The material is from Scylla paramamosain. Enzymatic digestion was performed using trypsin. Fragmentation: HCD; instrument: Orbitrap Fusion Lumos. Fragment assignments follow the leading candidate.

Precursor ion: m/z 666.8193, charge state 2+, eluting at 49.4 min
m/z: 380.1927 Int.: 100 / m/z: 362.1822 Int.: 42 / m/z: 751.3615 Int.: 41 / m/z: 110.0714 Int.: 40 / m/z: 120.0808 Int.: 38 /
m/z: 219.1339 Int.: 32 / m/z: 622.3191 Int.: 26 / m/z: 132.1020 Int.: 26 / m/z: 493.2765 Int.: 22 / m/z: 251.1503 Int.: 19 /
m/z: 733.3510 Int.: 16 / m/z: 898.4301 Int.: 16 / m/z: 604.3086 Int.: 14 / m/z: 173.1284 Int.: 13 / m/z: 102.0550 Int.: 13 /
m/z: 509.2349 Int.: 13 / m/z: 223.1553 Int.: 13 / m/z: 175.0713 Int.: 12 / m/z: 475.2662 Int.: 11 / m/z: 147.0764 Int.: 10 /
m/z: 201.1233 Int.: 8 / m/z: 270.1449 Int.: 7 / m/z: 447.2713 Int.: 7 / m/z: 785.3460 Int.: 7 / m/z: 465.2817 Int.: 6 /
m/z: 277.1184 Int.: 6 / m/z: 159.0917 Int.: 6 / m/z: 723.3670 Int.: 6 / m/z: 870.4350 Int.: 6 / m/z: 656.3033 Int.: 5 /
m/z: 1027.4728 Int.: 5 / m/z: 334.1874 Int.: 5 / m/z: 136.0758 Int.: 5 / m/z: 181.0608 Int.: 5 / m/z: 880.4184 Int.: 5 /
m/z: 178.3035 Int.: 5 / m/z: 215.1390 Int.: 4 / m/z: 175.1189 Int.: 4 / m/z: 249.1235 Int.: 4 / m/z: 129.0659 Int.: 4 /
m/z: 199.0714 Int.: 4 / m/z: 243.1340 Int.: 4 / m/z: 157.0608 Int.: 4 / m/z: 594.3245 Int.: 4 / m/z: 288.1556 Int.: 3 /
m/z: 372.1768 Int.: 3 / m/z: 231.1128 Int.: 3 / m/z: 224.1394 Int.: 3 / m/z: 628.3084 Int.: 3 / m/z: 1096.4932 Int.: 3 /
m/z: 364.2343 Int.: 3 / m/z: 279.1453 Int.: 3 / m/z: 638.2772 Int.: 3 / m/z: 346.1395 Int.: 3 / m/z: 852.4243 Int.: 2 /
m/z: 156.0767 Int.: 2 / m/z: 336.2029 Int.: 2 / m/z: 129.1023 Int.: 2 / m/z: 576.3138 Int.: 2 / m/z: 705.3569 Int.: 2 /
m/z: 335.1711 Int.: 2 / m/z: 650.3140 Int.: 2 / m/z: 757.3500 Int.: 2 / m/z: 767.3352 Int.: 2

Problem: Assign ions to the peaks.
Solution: 380.1927 (b3); 362.1822 (b3-H2O); 751.3615 (b6); 110.0714 (Imm-H); 120.0808 (Imm-F); 219.1339 (y2); 622.3191 (b5); 132.1020 (y1); 493.2765 (b4); 251.1503 (int LH); 733.3510 (b6-H2O); 898.4301 (b7); 604.3086 (b5-H2O); 102.0550 (a1); 509.2349 (int HIEE); 223.1553 (int LH-CO); 175.0713 (int SS); 475.2662 (b4-H2O); 147.0764 (int SS-CO); 201.1233 (y2-H2O); 465.2817 (a4); 277.1184 (int EF); 723.3670 (a6); 870.4350 (a7); 1027.4728 (b8); 880.4184 (b7-H2O); 215.1390 (a2); 249.1235 (int EF-CO); 243.1340 (b2); 157.0608 (int SS-H2O); 594.3245 (a5); 288.1556 (y3-H2O); 372.1768 (int IEE); 1096.4932 (b9-H2O); 364.2343 (int LHI)

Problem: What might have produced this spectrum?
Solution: ELHIEEFESSL, probability 0.99